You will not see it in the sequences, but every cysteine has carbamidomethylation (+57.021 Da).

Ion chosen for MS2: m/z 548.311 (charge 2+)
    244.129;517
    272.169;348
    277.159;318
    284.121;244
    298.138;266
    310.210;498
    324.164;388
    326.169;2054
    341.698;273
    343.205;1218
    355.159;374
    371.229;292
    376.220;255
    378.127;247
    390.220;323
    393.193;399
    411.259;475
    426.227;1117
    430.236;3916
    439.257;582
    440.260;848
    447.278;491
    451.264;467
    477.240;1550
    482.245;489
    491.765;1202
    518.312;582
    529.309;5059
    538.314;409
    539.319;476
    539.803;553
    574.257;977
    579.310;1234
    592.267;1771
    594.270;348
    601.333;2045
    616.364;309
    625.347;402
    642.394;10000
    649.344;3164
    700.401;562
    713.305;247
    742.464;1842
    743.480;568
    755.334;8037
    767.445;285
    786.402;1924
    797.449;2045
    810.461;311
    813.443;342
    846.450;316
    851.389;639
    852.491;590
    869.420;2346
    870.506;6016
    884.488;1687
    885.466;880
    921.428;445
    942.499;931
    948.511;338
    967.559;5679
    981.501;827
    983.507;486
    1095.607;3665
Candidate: GAPEVLVSAPR
Probability correct: 99%
Calculated mass: 1094.6084 Da | Matched intensity: 46% | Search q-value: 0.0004 | Source protein: Protein O-glucosyltransferase 3 (POGLUT3, Q7Z4H8) | Taxon: Homo sapiens | Precursor neutral mass: 1094.607 Da
What each peak is: y6 (642.39), y8 (870.51), y9 (967.56), y5 (529.31), y4 (430.24), precursor (1095.61), internal-PEV (326.17), y3 (343.21), y8-18 (852.49), precursor-17^2 (539.80), b4 (355.16), y2 (272.17), y7^2 (371.23), internal-APE (298.14)

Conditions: Sample: Homo sapiens. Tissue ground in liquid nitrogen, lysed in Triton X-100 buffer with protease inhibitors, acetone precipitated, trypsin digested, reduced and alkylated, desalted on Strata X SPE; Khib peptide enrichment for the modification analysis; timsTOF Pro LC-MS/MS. Proteins were cut into peptides with trypsin. Instrument: timsTOF Pro. Charge deconvolution was applied to those fragments whose charge was readable.